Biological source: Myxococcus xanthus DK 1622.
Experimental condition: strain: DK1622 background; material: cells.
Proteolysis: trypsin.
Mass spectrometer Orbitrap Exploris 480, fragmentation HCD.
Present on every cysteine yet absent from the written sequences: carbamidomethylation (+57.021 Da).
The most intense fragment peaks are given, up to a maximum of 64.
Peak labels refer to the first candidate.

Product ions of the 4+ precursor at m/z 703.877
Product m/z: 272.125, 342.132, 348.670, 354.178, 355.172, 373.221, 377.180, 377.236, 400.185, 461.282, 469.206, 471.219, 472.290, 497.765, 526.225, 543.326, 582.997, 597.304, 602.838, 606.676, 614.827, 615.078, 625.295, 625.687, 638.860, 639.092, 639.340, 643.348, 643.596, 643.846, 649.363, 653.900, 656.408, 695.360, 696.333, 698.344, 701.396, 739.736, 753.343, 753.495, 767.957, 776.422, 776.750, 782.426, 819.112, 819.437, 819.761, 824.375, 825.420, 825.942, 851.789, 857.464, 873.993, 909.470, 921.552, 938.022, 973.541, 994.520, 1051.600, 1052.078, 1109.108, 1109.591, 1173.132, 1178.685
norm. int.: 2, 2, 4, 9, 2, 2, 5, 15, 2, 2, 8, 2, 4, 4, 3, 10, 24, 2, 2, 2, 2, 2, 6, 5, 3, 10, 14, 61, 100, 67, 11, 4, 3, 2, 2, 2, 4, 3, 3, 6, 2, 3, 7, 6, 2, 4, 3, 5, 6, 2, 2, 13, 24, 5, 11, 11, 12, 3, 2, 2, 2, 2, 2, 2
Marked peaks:
  373.221 y3 +TPR
  472.290 y4 +V
  543.326 y5 +A
  656.408 y6 +L
  377.236 y7^2+ +P
  921.552 y9 +PA
  461.282 y9^2+
  1178.685 y11 +EK
  653.900 y12^2+ +K
  767.957 y14^2+ +EV
  873.993 y16^2+ +PD
  582.997 y16^3+
  606.676 y17^3+ +A
  938.022 y18^2+ +G
  625.687 y18^3+
  973.541 y19^2+ +A
  649.363 y19^3+
  1051.600 y21^2+ +GV
  701.396 y21^3+
  1109.108 y22^2+ +D
  739.736 y22^3+
  1173.132 y23^2+ +Q
  782.426 y23^3+
  857.464 y25^3+ +PQ
  643.348 y25^4+
  272.125 internal DGV
  342.132 internal PDE
  354.178 internal PQQ
  400.185 internal QDGV
  469.206 internal PQQD
  526.225 internal PQQDG
  625.295 internal PQQDGV
  643.596 y25^4+ iso1
  643.846 y25^4+ iso2
Match: ELPQQDGVAGAPDEVKEKPAPLAVTPR - very high, 99%
Modified residues: none; Theoretical neutral mass: 2811.4767 Da; Explained intensity: 79%; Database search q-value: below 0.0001; Taxon: Myxococcus xanthus